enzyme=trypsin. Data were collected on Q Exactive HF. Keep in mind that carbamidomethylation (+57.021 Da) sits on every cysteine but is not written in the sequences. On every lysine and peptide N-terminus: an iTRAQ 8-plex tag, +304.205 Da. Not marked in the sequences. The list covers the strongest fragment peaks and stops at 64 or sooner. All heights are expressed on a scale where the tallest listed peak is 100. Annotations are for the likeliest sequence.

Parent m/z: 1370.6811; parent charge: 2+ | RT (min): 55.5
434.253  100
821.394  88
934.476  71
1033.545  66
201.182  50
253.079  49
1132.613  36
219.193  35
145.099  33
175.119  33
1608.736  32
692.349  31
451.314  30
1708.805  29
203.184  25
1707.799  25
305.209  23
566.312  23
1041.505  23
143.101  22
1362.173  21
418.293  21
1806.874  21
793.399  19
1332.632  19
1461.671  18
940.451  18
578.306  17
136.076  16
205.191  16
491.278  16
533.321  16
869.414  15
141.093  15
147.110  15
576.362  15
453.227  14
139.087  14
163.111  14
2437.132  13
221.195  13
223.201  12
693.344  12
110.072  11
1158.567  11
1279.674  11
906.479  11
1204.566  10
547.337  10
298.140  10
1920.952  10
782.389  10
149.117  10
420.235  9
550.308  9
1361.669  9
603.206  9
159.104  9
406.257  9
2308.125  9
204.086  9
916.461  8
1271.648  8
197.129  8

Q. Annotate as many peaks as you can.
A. immonium Y at 136.076, y1 at 175.119, a1 at 406.257, b1 at 434.253, y3 at 453.227, b2 at 491.278, a3 at 550.308, y4 at 566.312, b3 at 578.306, b4 at 692.349, y6 at 782.389, a5 at 793.399, b5 at 821.394, y7 at 869.414, a6 at 906.479, b6-H2O at 916.461, b6 at 934.476, y8 at 940.451, b7 at 1033.545, y9 at 1041.505, b8 at 1132.613, y10 at 1204.566, b9 at 1279.674, y11 at 1332.632, precursor-H2O++ at 1361.669, precursor-NH3++ at 1362.173, y12 at 1461.671, y13 at 1608.736, y14 at 1707.799, y14 iso1 at 1708.805, y15 at 1806.874

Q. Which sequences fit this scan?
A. EGSNEIVVFEQYTASSEIMFR
Reliability: 99%

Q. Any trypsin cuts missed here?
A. No.

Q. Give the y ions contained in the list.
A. y1, y3, y4, y6, y7, y8, y9, y10, y11, y12, y13, y14 and y15.

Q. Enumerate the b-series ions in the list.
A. b1, b2, b3, b4, b5, b6, b7, b8 and b9.